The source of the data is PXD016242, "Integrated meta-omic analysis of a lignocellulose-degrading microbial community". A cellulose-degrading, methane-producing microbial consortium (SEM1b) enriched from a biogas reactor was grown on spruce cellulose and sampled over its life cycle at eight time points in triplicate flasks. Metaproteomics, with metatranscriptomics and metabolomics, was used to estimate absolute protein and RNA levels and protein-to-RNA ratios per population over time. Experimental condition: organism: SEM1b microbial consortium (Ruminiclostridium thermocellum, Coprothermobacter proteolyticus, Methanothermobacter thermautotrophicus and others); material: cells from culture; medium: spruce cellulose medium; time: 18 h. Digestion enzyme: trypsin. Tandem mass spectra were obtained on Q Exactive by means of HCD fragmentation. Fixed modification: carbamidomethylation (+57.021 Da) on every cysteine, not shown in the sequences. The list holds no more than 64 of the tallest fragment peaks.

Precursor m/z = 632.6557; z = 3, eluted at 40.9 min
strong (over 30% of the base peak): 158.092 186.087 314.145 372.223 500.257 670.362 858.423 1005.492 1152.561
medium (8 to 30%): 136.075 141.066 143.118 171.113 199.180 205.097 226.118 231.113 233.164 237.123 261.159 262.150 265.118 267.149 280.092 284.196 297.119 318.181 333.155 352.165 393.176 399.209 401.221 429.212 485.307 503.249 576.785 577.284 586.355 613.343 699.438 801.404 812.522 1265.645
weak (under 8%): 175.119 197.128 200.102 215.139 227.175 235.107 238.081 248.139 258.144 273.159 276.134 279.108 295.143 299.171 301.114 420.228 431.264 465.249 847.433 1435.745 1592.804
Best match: NAQFGILFFGMGITHSR (prob. 99%)
PTMs: none; Chemical formula: C87H130N24O22S; Precursor error: -3.1 ppm; Intensity explained: 71%; Bonds covered: 14 of 16; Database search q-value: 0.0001; Precursor neutral mass: 1894.945 Da; Residues whose order the peaks leave open: N1-A2, G5-I6
Assignments: y8+ 858.42 | y9+ 1005.49 | y6+ 670.36 | y10+ 1152.56 | a2+ 158.09 | b3+ 314.15 | y4+ 500.26 | b2+ 186.09 | y11+ 1265.65 | internal-FGI 318.18 | y7+ 801.40 | internal-GIL 284.20 | y9++ 503.25 | internal-LF-CO 233.16 | b3-NH3+ 297.12 | y3+ 399.21 | internal-GI-CO 143.12 | y2+ 262.15 | internal-LF 261.16 | y5+ 613.34 | internal-FF-CO 267.15 | internal-FFG 352.17 | internal-IL-CO 199.18 | internal-QFG 333.16 | y10++ isotope 577.28 | y10++ 576.79 | internal-GI 171.11 | internal-FG 205.10 | internal-AQ 200.10 | internal-LFFG 465.25 | y1+ 175.12 | internal-QF-CO 248.14 | internal-QF 276.13 | internal-FGIL 431.26 | internal-IT 215.14 | internal-IT-H2O 197.13 | y13+ 1435.75 | internal-IL 227.18 | internal-FF 295.14 | y15-NH3++ 847.43
Likely co-fragmented peptide: TYQLGQDFEILTLPQK (3+), giving b2+ 265.12 | y3+ 372.22 | b3+ 393.18 | y4+ 485.31 | y5+ 586.36 | y6+ 699.44 | y7+ 812.52